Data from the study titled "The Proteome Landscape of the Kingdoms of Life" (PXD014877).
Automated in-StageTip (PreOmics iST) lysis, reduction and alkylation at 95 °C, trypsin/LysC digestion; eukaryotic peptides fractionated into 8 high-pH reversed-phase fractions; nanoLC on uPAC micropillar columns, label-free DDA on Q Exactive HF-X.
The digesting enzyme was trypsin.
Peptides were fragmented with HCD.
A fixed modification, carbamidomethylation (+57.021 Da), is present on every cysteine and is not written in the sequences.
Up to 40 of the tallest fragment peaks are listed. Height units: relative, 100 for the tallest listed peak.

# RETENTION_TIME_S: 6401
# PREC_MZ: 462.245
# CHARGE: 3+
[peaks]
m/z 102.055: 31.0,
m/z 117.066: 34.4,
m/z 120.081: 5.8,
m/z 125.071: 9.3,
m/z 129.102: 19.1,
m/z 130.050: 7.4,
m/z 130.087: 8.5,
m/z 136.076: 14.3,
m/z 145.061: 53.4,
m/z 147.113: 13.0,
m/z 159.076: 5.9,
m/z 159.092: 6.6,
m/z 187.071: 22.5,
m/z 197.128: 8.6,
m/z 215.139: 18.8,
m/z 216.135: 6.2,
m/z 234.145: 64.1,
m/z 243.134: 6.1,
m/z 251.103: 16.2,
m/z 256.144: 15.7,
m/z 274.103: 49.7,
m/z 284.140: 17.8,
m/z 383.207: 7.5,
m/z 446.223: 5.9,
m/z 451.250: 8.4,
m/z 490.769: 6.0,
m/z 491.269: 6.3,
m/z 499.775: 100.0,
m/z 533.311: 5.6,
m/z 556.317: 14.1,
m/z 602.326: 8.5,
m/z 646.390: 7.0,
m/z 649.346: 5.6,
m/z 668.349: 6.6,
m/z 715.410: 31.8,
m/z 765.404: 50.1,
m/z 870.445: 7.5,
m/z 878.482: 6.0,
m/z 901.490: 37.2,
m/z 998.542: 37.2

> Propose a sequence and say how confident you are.
SGELPWLRPDSK
ID confidence: near certain, 98%

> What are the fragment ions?
102.06	imm E
117.07	a2
129.10	y1-H2O
130.09	y1-NH3
145.06	b2
147.11	y1
159.08	GE-CO internal
159.09	imm W
187.07	GE internal
215.14	EL-CO internal
216.14	y2-H2O
234.15	y2
243.13	EL internal
256.14	PW-CO internal
274.10	b3
284.14	PW internal
446.22	y4
451.25	y7^2
490.77	y8-H2O^2
491.27	y8-H2O^2+i
499.78	y8^2
556.32	y9^2
602.33	y5
649.35	y11^2
715.41	y6
765.40	PWLRPD internal
901.49	y7
998.54	y8

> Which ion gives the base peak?
m/z 499.775 is identified as y8^2, representing the last 8 residues (PWLRPDSK), charge 2+.